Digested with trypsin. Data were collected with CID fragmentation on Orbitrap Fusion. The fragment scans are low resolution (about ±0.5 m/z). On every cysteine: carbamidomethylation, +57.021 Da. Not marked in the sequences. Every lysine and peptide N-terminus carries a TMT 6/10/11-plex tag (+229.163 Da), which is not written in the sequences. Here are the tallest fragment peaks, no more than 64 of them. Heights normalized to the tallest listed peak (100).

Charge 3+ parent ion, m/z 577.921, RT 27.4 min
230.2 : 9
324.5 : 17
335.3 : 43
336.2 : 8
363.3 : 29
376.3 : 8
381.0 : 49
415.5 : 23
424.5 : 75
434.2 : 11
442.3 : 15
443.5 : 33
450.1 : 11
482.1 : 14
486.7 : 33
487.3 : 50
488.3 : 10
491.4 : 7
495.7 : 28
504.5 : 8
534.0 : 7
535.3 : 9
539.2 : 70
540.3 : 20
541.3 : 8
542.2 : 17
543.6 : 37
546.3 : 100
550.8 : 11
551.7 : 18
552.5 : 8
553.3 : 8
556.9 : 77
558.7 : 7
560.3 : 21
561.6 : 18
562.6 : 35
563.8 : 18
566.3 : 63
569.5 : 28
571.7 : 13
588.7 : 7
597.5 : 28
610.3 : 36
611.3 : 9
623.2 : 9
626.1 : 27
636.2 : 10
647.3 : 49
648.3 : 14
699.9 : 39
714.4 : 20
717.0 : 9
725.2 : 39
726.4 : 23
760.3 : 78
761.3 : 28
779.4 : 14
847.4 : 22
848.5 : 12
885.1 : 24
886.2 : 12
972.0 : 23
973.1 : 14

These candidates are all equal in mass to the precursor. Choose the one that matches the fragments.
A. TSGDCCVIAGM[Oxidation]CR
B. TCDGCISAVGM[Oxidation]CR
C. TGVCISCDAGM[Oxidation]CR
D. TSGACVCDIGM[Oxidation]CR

C; TGVCISCDAGM[Oxidation]CR. Matched b and y fragment ions: 6 for A, 6 for B, 16 for C and 4 for D.

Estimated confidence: 99%
Peaks accounted for: 335.3 is y2, 482.1 is y3, 539.2 is y4, 610.3 is y5, 725.2 is y6, 363.3 is y6^2+, 885.1 is y7, 443.5 is y7^2+, 486.7 is y8^2+, 543.6 is y9^2+, 623.2 is y10^2+, 487.3 is b3, 647.3 is b4, 760.3 is b5, 847.4 is b6, 424.5 is b6^2+, 504.5 is b7^2+, 561.6 is b8^2+, 597.5 is b9^2+, 626.1 is b10^2+, 779.4 is b12^2+, 534.0 is y9-18^2+, 488.3 is b3 13C, 540.3 is y4 13C, 611.3 is y5 13C, 648.3 is b4 13C, 761.3 is b5 13C, 848.5 is b6 13C, 886.2 is y7 13C